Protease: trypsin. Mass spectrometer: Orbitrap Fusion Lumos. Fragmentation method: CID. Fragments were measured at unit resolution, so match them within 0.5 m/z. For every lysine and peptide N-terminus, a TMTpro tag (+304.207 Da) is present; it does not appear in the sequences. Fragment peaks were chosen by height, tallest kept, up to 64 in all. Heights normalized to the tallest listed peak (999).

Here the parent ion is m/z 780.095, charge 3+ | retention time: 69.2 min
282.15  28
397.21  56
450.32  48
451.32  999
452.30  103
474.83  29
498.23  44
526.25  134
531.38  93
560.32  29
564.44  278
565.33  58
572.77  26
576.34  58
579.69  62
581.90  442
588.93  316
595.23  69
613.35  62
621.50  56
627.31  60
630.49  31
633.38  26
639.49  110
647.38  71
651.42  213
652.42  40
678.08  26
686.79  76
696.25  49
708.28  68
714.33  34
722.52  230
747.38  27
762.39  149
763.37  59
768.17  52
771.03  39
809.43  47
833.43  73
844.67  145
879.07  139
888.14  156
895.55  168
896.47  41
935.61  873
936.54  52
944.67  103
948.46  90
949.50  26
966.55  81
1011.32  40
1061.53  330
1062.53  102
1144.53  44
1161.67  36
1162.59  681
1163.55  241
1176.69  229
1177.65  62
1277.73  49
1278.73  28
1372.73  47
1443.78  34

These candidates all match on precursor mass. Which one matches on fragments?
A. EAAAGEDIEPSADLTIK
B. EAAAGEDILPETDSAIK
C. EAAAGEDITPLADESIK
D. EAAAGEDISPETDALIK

Option C.

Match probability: 99%
Assigned peaks:
451.32  y1
564.44  y2
651.42  y3
895.55  y5
966.55  y6
1176.69  y8
588.93  y8++
1277.73  y9
639.49  y9++
576.34  b3
647.38  b4
833.43  b6
948.46  b7
1061.53  b8
531.38  b8++
1162.59  b9
581.90  b9++
1372.73  b11
1443.78  b12
722.52  b12++
844.67  b14++
888.14  b15++
944.67  b16++
633.38  y3-H2O
762.39  y4-H2O
572.77  b9-H2O++
621.50  b10-H2O++
771.03  b13-H2O++
879.07  b15-H2O++
935.61  b16-H2O++
452.30  y1 13C
565.33  y2 13C
652.42  y3 13C
763.37  y4-H2O 13C
896.47  y5 13C
1062.53  b8 13C
1163.55  b9 13C
1177.65  y8 13C
1278.73  y9 13C